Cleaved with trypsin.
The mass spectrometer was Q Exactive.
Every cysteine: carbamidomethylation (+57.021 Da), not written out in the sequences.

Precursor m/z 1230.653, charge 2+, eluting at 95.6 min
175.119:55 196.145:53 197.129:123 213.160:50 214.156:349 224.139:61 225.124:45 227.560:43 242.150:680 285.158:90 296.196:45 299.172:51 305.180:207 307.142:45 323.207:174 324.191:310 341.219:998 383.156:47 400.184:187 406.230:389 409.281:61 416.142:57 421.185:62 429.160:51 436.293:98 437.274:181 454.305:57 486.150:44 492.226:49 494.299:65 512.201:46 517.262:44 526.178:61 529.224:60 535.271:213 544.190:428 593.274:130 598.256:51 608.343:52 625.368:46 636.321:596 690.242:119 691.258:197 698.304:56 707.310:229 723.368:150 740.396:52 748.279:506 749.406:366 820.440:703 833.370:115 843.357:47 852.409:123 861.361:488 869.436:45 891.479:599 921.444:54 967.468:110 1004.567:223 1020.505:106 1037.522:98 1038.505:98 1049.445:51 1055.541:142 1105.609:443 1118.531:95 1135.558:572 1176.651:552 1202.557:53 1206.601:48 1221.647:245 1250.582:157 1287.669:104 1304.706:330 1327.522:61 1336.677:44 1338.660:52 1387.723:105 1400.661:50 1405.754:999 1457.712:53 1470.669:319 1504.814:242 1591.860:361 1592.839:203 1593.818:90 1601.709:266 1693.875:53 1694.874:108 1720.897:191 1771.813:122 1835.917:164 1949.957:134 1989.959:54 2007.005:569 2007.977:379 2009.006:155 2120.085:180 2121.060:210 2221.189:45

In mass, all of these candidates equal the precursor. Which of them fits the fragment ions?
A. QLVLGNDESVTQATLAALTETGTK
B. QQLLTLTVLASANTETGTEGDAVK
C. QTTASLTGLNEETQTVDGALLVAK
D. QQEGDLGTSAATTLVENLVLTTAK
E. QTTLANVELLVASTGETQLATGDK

A fits best.

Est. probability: 90%
Ion assignments: 305.180 = y(3)+, 406.230 = y(4)+, 535.271 = y(5)+, 636.321 = y(6)+, 749.406 = y(7)+, 820.440 = y(8)+, 891.479 = y(9)+, 1004.567 = y(10)+, 1105.609 = y(11)+, 1176.651 = y(12)+, 1304.706 = y(13)+, 1405.754 = y(14)+, 1504.814 = y(15)+, 1591.860 = y(16)+, 1720.897 = y(17)+, 1835.917 = y(18)+, 1949.957 = y(19)+, 2007.005 = y(20)+, 2120.085 = y(21)+, 242.150 = b(2)+, 341.219 = b(3)+, 454.305 = b(4)+, 625.368 = b(6)+, 740.396 = b(7)+, 869.436 = b(8)+, 1055.541 = b(10)+, 517.262 = y(5)-H2O+, 1287.669 = y(13)-NH3+, 1387.723 = y(14)-H2O+, 1989.959 = y(20)-NH3+, 224.139 = b(2)-H2O+, 225.124 = b(2)-NH3+, 323.207 = b(3)-H2O+, 324.191 = b(3)-NH3+, 436.293 = b(4)-H2O+, 437.274 = b(4)-NH3+, 494.299 = b(5)-NH3+, 608.343 = b(6)-NH3+, 723.368 = b(7)-NH3+, 852.409 = b(8)-NH3+, 1037.522 = b(10)-H2O+, 1038.505 = b(10)-NH3+, 1338.660 = b(13)-NH3+, 1693.875 = b(17)-H2O+, 1694.874 = b(17)-NH3+, 214.156 = a(2)+, 1221.647 = precursor-H2O++, 213.160 = int(LV), 285.158 = int(LGN), 400.184 = int(LGND), 416.142 = int(GNDE)